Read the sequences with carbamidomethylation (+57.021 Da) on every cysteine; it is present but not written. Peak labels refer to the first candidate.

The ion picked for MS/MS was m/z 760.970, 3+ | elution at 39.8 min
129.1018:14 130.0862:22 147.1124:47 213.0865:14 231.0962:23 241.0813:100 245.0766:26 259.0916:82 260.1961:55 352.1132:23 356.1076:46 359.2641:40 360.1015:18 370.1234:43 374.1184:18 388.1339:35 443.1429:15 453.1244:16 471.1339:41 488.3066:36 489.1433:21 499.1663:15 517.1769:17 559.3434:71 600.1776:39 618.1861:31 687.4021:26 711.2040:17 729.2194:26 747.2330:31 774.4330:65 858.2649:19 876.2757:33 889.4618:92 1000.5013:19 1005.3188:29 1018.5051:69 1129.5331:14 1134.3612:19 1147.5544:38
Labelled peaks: 147.11 y1, 260.20 y2, 359.26 y3, 488.31 y4, 559.34 y5, 687.40 y6, 774.43 y7, 889.46 y8, 1018.51 y9, 1147.55 y10, 259.09 b2, 374.12 b3, 489.14 b4, 618.19 b5, 747.23 b6, 876.28 b7, 1005.32 b8, 1134.36 b9, 129.10 y1-H2O, 130.09 y1-NH3, 1000.50 y9-H2O, 1129.53 y10-H2O, 241.08 b2-H2O, 356.11 b3-H2O, 471.13 b4-H2O, 600.18 b5-H2O, 729.22 b6-H2O, 858.26 b7-H2O, 231.10 a2, 245.08 internal ED, 360.10 internal EDD, 370.12 internal EEE-H2O, 388.13 internal EEE, 517.18 internal EEEE
Call: EEDDEEEEEEEDSQAEVLK
Confidence: near certain, 99%
Mods: none
Formula: C90H137N21O48
Theoretical neutral mass: 2279.8925 Da
Cleavages seen: 17 of 18
Protein match: Protein phosphatase 1 regulatory subunit 1B (PPP1R1B, Q9UD71)
Position in protein: 125-143
Taxon: Homo sapiens
Observed mass: 2279.888 Da

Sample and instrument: The sample was prepared from Homo sapiens. Fragmentation technique: HCD.